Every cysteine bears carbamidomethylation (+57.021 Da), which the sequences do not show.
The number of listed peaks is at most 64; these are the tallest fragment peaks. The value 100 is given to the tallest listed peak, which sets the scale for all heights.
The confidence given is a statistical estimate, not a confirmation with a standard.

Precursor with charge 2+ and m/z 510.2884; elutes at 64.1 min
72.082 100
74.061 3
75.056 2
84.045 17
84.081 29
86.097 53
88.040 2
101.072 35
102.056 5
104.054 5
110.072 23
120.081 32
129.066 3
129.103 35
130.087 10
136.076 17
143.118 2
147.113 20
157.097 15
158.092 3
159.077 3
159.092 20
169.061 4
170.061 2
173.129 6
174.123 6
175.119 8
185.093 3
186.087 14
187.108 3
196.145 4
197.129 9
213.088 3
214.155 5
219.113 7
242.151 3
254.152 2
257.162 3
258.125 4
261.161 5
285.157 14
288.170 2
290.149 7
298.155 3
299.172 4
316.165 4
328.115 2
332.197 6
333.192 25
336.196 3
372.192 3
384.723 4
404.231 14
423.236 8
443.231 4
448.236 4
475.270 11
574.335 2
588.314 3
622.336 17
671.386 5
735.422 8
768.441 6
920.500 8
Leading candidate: VGQIFAAWK 0.70 / VGQLFAAWK 0.30
These differ only by I and L, which have the same mass.
Measured neutral mass: 1018.562 Da
Annotated peaks for the first candidate: V immonium at 72.082; Q-NH3 immonium at 84.045; K-NH3 immonium at 84.081; L/I immonium at 86.097; Q immonium at 101.072; F immonium at 120.081; a(2) at 129.103; y(1)-NH3 at 130.087; y(1) at 147.113; b(2) at 157.097; int. GQ-CO at 158.092; W immonium at 159.092; int. GQ at 186.087; int. QI-CO at 214.155; int. FA at 219.113; int. QI at 242.151; a(3) at 257.162; int. AW at 258.125; int. IF at 261.161; b(3) at 285.157; int. FAA at 290.149; int. GQI at 299.172; y(2)-NH3 at 316.165; int. IFA at 332.197; y(2) at 333.192; y(3) at 404.231; y(4) at 475.270; y(5) at 622.336; y(6) at 735.422; y(8) at 920.500

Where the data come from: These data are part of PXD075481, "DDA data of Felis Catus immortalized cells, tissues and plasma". Species sampled: Felis catus. Sample details: material: brain tissue; health: healthy. Digest: trypsin. Precursors were fragmented using HCD; instrument: Q Exactive HF.